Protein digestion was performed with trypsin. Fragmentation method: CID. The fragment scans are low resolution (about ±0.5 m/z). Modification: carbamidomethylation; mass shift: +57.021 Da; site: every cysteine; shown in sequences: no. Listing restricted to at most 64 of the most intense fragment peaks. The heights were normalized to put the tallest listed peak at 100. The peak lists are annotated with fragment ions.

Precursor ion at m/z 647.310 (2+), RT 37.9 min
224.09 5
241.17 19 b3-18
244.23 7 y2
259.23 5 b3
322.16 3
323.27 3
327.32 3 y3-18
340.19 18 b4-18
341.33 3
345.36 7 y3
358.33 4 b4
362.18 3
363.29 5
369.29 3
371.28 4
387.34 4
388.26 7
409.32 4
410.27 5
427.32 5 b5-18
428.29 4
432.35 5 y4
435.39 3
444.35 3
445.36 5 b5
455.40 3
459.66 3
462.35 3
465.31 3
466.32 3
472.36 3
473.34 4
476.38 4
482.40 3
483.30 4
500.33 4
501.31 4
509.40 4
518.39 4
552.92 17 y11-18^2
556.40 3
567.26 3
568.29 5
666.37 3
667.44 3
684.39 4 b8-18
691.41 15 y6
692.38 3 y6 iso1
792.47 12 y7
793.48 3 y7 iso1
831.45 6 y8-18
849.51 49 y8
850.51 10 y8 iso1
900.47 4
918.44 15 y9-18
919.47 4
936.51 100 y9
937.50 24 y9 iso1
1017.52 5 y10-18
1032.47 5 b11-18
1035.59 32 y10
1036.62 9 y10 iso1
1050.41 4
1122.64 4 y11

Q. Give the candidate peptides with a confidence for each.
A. NGSVSGTVCSTPK
Confidence: confident, 99%

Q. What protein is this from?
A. Uncharacterized protein (B9G79_02910, A0A1Z3N548, Bdellovibrio bacteriovorus), residues 159 to 171.

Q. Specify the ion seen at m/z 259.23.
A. Peak m/z 259.23 -> b3: the first 3 residues (NGS), charge 1+.

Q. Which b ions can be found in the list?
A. b3, b4 and b5.

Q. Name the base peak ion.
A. The peak at m/z 936.51 is y9: the last 9 residues (SGTVCSTPK), charge 1+.